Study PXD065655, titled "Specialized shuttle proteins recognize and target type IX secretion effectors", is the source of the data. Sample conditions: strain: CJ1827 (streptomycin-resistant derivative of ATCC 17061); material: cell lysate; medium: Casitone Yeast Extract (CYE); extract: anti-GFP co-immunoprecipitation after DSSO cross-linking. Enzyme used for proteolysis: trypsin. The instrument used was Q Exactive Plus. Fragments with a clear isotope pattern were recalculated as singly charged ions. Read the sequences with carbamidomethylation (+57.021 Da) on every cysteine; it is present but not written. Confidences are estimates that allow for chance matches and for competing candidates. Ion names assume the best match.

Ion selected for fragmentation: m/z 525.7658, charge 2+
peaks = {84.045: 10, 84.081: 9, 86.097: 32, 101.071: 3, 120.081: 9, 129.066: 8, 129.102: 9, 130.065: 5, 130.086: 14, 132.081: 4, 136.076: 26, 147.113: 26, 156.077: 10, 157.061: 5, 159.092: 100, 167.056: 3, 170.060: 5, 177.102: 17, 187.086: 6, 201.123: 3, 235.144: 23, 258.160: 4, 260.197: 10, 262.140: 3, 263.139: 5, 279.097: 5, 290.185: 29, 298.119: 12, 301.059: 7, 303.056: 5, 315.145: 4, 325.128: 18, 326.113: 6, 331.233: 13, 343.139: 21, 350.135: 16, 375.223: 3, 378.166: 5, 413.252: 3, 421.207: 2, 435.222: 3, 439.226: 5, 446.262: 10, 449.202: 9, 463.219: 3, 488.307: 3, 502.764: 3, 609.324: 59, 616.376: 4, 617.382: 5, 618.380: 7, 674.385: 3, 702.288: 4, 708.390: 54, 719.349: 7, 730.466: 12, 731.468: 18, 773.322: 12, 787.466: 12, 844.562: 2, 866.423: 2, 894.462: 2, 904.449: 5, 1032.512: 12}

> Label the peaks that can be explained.
y1 at 147.11 | y2 at 260.20 | y3 at 331.23 | y4 at 446.26 | y5 at 609.32 | y6 at 708.39 | y7 at 894.46 | b1 at 157.06 | b2 at 343.14 | y1-H2O at 129.10 | y1-NH3 at 130.09 | y7-NH3++ at 439.23 | b2-H2O at 325.13 | b2-NH3 at 326.11 | b5-H2O at 702.29 | b6-H2O at 773.32 | a1 at 129.07 | a2 at 315.15 | internal VY-CO at 235.14 | internal VY at 263.14 | internal YD at 279.10 | internal YDA at 350.14 | internal VYD at 378.17 | internal VYDA at 449.20 | internal YDAI at 463.22 | imm Q-NH3 at 84.05 | imm K-NH3 at 84.08 | imm L/I at 86.10 | imm Q at 101.07 | imm Y at 136.08 | imm W at 159.09

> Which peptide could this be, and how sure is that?
(fo)-QWVYDAIK
Estimated confidence: very likely

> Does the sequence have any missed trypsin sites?
No.